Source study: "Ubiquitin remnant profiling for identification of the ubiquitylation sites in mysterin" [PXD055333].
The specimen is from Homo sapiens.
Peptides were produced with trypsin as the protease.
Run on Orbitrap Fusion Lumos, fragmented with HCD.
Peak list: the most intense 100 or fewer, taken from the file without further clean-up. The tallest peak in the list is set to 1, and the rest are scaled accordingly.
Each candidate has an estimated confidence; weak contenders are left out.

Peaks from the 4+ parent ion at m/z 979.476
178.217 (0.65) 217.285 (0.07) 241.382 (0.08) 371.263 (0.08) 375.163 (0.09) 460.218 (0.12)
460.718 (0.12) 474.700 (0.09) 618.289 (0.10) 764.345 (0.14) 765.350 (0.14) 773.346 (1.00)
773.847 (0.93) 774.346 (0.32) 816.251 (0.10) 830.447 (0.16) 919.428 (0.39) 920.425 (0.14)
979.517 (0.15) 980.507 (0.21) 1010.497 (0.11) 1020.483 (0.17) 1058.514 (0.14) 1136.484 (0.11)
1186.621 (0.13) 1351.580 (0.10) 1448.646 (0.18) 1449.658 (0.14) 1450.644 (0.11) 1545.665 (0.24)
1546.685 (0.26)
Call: GLAEALQM(ox)EVKPYNVYITVAYPPDTDTPGFAEENR, probability 90%
Molecular formula: C175H264N42O58S; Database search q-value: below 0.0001; From protein: 3-ketodihydrosphingosine reductase (KDSR, Q06136); Residues the ladder does not order: G1-V10, P12-Y21, D24-D26, P28-G29, A31-R35
Peak labels: 460.218 = y8 2+, 460.718 = y8 2+ M+1, 618.289 = y5, 764.345 = y14-H2O 2+, 765.350 = y6, 773.346 = y14 2+, 773.847 = y14 2+ M+1, 774.346 = y14 2+ M+2, 919.428 = y8, 920.425 = y8 M+1, 1010.497 = b18-NH3 2+, 1020.483 = y9, 1058.514 = b10, 1186.621 = b11, 1351.580 = y12, 1448.646 = y13, 1449.658 = y13 M+1, 1545.665 = y14